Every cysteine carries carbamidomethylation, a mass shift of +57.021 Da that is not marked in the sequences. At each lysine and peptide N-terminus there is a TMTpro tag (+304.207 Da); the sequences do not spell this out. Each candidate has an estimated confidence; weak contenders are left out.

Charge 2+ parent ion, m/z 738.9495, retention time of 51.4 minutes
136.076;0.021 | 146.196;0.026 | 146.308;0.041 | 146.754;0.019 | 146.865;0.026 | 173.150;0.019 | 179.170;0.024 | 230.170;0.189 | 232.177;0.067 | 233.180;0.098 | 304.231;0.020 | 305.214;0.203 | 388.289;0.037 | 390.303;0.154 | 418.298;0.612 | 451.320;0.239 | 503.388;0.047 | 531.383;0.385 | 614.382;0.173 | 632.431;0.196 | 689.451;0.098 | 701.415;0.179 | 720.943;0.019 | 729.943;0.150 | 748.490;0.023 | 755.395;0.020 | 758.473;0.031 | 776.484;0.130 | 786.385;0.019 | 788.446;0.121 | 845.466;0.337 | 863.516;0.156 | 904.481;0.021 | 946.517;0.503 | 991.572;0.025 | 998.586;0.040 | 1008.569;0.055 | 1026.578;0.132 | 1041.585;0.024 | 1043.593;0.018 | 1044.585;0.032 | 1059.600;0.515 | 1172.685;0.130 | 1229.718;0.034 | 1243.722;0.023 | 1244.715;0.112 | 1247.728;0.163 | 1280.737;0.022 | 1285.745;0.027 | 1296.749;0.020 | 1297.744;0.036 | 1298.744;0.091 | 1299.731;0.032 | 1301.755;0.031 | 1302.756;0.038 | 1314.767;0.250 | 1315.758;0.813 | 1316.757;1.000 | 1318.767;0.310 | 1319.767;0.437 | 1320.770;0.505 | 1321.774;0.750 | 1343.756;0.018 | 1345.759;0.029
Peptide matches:
* LLTGSSYK: confident, 99%
Chemical formula: C55[13C]14H115N11[15N]4O19 | Calculated mass: 1475.8845 Da | Explained intensity: 45% | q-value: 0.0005 | From protein: CB1 cannabinoid receptor-interacting protein 1 (Cnrip1, Q5M8N0) | Location: 40-47
Ion assignments:
m/z 451.320: y1 +K
m/z 614.382: y2 +Y
m/z 701.415: y3 +S
m/z 788.446: y4 +S
m/z 845.466: y5 +G
m/z 946.517: y6 +T
m/z 1059.600: y7 +L
m/z 418.298: b1 +L
m/z 531.383: b2 +L
m/z 632.431: b3 +T
m/z 689.451: b4 +G
m/z 776.484: b5 +S
m/z 863.516: b6 +S
m/z 1026.578: b7 +Y
m/z 1041.585: y7-H2O
m/z 758.473: b5-H2O
m/z 1008.569: b7-H2O
m/z 390.303: a1
m/z 503.388: a2
m/z 748.490: a5
m/z 998.586: a7
m/z 729.943: prec-H2O(2+)
m/z 136.076: immonium Y
m/z 305.214: whole tag

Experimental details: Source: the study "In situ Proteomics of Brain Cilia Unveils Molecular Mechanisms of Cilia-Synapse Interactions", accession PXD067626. This sample is of Mus musculus origin. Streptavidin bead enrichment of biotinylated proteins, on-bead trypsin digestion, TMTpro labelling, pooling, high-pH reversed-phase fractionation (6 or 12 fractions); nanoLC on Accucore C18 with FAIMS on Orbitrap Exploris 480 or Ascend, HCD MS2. Experimental condition: extract: streptavidin-enriched biotinylated proteins; fraction: fraction 10. Proteolysis was carried out with trypsin. Fragmentation by HCD.